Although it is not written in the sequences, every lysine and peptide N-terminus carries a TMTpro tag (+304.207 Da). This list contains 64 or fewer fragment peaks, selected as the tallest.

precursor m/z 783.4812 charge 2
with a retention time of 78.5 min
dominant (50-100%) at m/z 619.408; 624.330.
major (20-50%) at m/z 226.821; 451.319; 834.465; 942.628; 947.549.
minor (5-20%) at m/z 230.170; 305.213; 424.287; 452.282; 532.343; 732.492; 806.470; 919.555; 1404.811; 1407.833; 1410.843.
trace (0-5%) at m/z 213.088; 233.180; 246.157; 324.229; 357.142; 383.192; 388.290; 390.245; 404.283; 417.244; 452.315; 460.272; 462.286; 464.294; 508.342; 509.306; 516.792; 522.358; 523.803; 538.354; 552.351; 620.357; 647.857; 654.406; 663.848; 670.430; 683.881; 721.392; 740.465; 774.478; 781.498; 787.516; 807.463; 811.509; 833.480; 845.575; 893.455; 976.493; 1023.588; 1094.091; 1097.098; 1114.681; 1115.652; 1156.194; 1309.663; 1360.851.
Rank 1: FGDPLLPAK
Confidence: near certain
Modifications: only the fixed ones | Elemental formula: C62[13C]14H122N12[15N]4O18 | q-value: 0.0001 | Protein: Rhs family protein (rhs, Q6MQX4) | Residues: 175-183 | Protein's organism: Bdellovibrio bacteriovorus | Neutral mass: 1564.948 Da
Annotation: y3 at 619.408, b3 at 624.330, y6 at 942.628, b6 at 947.549, b5 at 834.465, y1 at 451.319, y4 at 732.492, b1 at 452.282, a6 at 919.555, tag ion at 305.213, a5 at 806.470, a1 at 424.287, y2 at 522.358, b2 at 509.306, precursor-18^2+ at 774.478, internal GDPL at 383.192, y8 at 1114.681, internal PLL at 324.229, internal DP at 213.088, y5 at 845.575

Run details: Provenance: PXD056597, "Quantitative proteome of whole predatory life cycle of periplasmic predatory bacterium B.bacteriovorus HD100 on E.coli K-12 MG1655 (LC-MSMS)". Material from Bdellovibrio bacteriovorus HD100 was analysed. Experimental condition: strain: HD100 and K-12 MG1655; material: cell pellet; genotype: wild type; medium: Ca/HEPES buffer. Enzyme: trypsin. Instrument of acquisition: Orbitrap Fusion Lumos.